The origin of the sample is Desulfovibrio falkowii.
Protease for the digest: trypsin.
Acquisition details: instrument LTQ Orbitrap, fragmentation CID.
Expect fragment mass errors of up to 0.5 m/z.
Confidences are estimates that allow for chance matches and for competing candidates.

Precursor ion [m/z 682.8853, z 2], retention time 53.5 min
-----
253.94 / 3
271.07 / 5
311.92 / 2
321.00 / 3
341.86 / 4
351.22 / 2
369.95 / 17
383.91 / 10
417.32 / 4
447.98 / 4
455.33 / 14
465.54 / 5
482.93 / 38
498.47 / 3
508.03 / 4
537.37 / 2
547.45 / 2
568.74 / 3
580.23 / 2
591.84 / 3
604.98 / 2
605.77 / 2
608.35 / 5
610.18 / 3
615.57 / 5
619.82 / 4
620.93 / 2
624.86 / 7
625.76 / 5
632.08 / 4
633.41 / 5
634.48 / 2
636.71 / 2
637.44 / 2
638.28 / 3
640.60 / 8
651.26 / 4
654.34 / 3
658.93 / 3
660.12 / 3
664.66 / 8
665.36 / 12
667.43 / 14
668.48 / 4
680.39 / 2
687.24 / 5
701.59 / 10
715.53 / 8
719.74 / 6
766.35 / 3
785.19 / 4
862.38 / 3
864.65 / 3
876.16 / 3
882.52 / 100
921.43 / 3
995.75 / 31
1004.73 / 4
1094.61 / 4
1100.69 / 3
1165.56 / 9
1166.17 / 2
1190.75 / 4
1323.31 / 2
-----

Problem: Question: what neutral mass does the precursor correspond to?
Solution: Neutral mass: 1363.756 Da; formula: (m/z − 1.00728) × 2.

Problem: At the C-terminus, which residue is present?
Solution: The residue is arginine (R).

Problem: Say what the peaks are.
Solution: 785.19 is y8 | 882.52 is y9 | 995.75 is y10 | 1094.61 is y11 | 1165.56 is y12 | 271.07 is b3 | 369.95 is b4 | 482.93 is b5 | 580.23 is b6 | 637.44 is b7 | 1190.75 is b13 | 654.34 is y6-NH3 | 253.94 is b3-NH3 | 455.33 is a5

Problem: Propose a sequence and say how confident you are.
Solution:
#1 AQAVIPGGVNSPVR | 99%

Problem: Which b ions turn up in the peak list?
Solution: b3, b4, b5, b6, b7 and b13.